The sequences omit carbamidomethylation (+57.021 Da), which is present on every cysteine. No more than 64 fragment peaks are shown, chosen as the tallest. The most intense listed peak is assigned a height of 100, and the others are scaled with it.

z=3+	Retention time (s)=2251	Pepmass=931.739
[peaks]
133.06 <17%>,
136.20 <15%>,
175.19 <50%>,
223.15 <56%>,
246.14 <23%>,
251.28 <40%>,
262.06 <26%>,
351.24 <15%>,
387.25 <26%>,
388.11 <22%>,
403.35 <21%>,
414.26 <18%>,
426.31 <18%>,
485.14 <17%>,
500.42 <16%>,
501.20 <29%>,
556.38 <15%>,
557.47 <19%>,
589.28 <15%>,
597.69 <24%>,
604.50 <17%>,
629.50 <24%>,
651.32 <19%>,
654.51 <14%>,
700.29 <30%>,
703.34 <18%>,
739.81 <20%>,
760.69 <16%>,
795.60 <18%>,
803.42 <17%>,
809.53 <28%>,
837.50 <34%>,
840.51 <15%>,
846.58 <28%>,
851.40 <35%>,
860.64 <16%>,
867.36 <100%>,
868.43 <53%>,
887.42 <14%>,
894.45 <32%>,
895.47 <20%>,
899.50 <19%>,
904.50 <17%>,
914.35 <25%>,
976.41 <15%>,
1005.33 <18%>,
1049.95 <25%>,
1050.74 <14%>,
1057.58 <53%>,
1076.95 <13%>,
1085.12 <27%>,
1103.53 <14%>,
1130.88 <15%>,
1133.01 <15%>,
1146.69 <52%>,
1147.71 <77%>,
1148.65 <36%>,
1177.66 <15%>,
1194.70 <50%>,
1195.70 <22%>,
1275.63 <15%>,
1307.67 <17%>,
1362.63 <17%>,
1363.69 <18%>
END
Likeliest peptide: SYTCICGSGENSAVLHYGHAGAPNDR
Estimated probability: 99%
Other contenders: none in contention
Molecular formula: C115H173N37O41S2
Calculated mass: 2792.2031 Da
Explained intensity: 37%
Cleavages seen: 15 of 25
Source protein: Xaa-Pro dipeptidase (PEPD, P12955)
Location: 240-265
Termini: one end was not made by the enzyme
Stretches of unproven order: S1-Y2, T3-I5, S8-G9, E10-S12, A13-V14, G21-A22, P23-D25
Fragment ions:
* 136.20 = imm(Y)
* 175.19 = y1
* 223.15 = a2
* 251.28 = b2
* 387.25 = y3-17
* 501.20 = y4
* 629.50 = y6
* 654.51 = y12(2+)
* 700.29 = y7
* 739.81 = y14(2+)
* 837.50 = y8
* 894.45 = y9
* 895.47 = y9+i
* 904.50 = y17(2+)
* 976.41 = y19(2+)
* 1005.33 = y20(2+)
* 1057.58 = y10
* 1085.12 = y21(2+)
* 1177.66 = y11-17
* 1194.70 = y11
* 1307.67 = y12

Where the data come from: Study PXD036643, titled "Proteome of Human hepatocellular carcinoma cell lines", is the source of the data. Organism: Homo sapiens. Recorded for this sample: run type: fraction series; strain: HCCLM3; material: cultured cells; health: hepatocellular carcinoma; medium: DMEM with 10% fetal bovine serum; extract: whole-cell lysate tryptic peptides, high-pH reversed-phase fractionated; fraction: 5. The digest was prepared with trypsin. Peptides were fragmented with HCD and the spectra were recorded on Q Exactive HF. Fragments were measured at unit resolution, so match them within 0.5 m/z.